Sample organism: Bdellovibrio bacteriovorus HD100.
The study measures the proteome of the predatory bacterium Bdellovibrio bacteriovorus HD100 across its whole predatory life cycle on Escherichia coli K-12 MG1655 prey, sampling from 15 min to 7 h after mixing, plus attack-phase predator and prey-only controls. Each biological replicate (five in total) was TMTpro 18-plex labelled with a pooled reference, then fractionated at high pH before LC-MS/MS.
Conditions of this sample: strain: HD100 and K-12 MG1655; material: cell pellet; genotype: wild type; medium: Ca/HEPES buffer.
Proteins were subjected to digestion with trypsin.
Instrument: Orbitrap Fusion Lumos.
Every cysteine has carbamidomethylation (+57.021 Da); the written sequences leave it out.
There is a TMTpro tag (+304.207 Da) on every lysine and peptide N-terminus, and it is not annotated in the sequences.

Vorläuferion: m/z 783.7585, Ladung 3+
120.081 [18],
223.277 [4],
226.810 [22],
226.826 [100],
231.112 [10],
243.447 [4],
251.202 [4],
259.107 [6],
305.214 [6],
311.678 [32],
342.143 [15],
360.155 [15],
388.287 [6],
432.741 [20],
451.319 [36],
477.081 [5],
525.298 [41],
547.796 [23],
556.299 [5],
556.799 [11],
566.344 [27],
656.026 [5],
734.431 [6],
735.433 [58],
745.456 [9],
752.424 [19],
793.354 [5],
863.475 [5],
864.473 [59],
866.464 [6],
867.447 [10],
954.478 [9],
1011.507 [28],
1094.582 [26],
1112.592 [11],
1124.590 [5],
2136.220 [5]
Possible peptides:
1. GYPIEFTILGSDWDK (0.65)
2. GYPIEFTLLGSDWDK (0.35)
Precursor neutral mass: 2348.254 Da
Annotated peaks (top candidate):
  864.473 b5
  735.433 b4
  525.298 b2
  451.319 y1
  1011.507 y6
  566.344 y2
  1094.582 b7-H2O
  752.424 y3
  120.081 immonium F
  1112.592 b7
  867.447 y4
  954.478 y5
  305.214 whole tag
  1124.590 y7